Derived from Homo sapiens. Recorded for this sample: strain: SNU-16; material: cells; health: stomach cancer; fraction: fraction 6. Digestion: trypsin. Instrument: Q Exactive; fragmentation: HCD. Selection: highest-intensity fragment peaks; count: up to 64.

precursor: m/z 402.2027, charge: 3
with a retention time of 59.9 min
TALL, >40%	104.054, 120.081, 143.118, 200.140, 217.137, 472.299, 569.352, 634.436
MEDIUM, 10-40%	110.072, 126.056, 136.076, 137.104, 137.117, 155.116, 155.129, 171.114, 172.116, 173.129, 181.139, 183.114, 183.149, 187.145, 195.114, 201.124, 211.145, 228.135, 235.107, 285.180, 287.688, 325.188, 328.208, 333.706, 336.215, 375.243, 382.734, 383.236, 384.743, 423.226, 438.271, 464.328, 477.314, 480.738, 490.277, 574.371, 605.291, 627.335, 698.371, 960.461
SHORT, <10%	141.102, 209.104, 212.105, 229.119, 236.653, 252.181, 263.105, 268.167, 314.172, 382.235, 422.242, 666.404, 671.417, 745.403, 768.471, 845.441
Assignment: MIDFAHSTFK(+8.01), 85%; or other, 15%
Theoretical neutral mass: 1203.5838 Da
Explained intensity: 24%
Bond coverage: 6 of 9
Observed mass: 1203.586 Da
Assignments:
155.129 y1+
490.277 y4+
627.335 y5+
314.172 y5++
698.371 y6+
845.441 y7+
423.226 y7++
960.461 y8+
480.738 y8++
137.117 y1-H2O+
217.137 a2+
104.054 imm M
110.072 imm H
120.081 imm F